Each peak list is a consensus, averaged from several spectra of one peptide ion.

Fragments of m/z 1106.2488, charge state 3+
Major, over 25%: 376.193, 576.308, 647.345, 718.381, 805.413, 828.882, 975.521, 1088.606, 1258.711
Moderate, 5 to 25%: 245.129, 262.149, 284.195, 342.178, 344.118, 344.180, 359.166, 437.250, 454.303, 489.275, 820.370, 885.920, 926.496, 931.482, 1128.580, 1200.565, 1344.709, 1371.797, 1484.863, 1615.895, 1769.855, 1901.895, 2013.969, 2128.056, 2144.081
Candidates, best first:
1) SIVHPSYNSNTLNNDIM[Oxidation]LIKLKSAASLNSR | very likely
Modified residues: oxidation on M17 | Bonds covered: 11 of 29 | Order not shown by the fragments: S1-H4, P5-T11, L12-D15, M17-K22, S29-R30
Interpreted peaks: 805.41 y8; 576.31 y5; 647.35 y6; 718.38 y7; 376.19 y3; 828.88 b15^2+; 820.37 b15-NH3^2+; 437.25 b4; 489.28 y4; 1769.86 b16; 262.15 y2; 344.12 internal-NND; 1200.57 b11; 359.17 y3-NH3; 342.18 internal-LNN

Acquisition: Taxon: Escherichia coli. The method of fragmentation was HCD.